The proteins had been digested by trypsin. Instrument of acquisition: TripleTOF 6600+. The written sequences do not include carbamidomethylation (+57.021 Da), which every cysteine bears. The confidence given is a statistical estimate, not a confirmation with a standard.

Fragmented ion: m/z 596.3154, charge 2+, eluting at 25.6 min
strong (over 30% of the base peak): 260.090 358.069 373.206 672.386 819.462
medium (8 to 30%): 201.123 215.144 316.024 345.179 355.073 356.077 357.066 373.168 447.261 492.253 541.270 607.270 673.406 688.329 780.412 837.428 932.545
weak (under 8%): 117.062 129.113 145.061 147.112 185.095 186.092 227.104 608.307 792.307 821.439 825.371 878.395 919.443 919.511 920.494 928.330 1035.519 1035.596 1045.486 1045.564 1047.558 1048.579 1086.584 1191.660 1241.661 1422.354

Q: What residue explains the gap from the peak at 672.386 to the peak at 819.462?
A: The observed gap, 147.076, agrees with the residue mass of phenylalanine (F), 147.068.

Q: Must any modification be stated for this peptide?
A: None to report.

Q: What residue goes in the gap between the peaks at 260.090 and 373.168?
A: For a gap of 113.078, the match is leucine or isoleucine (L/I), with residue mass 113.084.

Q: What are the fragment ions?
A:
m/z 145.061: b2
m/z 147.112: y1
m/z 227.104: internal PE
m/z 260.090: b3
m/z 345.179: a4
m/z 373.168: b4
m/z 373.206: y3
m/z 447.261: internal IFSV
m/z 607.270: b6
m/z 672.386: y6
m/z 688.329: b7-H2O
m/z 819.462: y7
m/z 932.545: y8
m/z 1047.558: y9
m/z 1086.584: y10-H2O

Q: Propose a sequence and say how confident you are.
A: SGDIFSVIPEK (confident)

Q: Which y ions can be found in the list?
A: y1, y3, y6, y7, y8 and y9.

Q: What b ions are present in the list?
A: b2, b3, b4 and b6.

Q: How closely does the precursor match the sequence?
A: Referenced to the computed m/z of 596.3164, the error is -1.7 ppm.